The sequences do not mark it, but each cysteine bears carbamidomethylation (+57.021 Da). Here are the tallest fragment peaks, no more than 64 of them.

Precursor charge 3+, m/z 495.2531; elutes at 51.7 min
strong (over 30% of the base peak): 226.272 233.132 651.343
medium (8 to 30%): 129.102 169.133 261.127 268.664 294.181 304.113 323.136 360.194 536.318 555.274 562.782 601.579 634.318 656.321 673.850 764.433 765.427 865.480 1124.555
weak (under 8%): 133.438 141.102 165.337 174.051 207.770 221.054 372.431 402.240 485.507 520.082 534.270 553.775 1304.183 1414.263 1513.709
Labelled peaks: y1-H2O (129.102) | a2 (233.132) | b2 (261.127) | y4++ (268.664) | y2 (294.181) | internal SDT (304.113) | b3 (360.194) | y9++ (534.270) | y4 (536.318) | y10-H2O++ (553.775) | b6-CH4SO (555.274) | y10++ (562.782) | y5-NH3 (634.318) | y5 (651.343) | b7-CH4SO (656.321) | y6 (764.433) | y7 (865.480) | y10 (1124.555)
Shortlist:
- M(ox)LVGSDTIDNKFK (prob. 0.99)
Modified residues: oxidation on M1
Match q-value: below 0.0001
Protein's organism: Chlamydomonas reinhardtii
Residues the ladder does not order: M1-L2, S5-D6, N10-K11, F12-K13

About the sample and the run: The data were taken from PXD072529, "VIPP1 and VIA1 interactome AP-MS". Species listed for the study: Synechocystis sp. PCC 6803 and Chlamydomonas reinhardtii. Experimental condition: extract: co-immunoprecipitation eluate, in-gel trypsin digest. The enzyme used for digestion was trypsin. MS2 fragmentation method: HCD.